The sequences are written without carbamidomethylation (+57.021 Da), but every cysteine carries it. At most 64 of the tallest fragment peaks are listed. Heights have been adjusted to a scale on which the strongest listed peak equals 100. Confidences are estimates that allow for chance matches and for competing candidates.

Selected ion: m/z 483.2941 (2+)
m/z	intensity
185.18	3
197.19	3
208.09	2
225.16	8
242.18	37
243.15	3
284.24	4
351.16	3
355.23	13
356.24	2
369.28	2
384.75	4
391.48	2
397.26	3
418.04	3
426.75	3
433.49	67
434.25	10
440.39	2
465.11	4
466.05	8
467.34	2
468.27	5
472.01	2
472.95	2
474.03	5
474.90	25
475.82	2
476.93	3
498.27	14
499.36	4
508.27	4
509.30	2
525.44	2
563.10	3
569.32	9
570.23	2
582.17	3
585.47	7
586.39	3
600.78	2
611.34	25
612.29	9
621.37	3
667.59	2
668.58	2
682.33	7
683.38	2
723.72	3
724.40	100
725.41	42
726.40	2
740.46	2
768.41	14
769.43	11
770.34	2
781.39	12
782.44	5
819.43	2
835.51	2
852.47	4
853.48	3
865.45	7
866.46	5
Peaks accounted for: y3 +FGK at 351.16, y4 +F at 498.27, y5 +I at 611.34, y6 +L at 724.40, y7 +Q at 852.47, y7^2 at 426.75, b2 +LQ at 242.18, b3 +L at 355.23, b4 +I at 468.27, b7 +FFG at 819.43, y7-NH3 at 835.51, b2-NH3 at 225.16, b3+i at 356.24, y4+i at 499.36, y5+i at 612.29, y6+i at 725.41
Top candidate: LQLIFFGK - confident, 99%
PTMs: none | Formula: C49H76N10O10 | Monoisotopic mass: 964.5746 Da | Precursor error: -1.0 ppm | Backbone bonds with an ion: 6 of 7 | Order not shown by the fragments: F6-G7

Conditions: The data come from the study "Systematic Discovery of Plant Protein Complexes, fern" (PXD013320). The sample under study is from Ceratopteris richardii. The sample: run type: fraction series; material: frond extract; extract: native extract, size exclusion chromatography. Proteins were proteolysed with trypsin. The measurements were made on Orbitrap Fusion. Expect fragment mass errors of up to 0.5 m/z.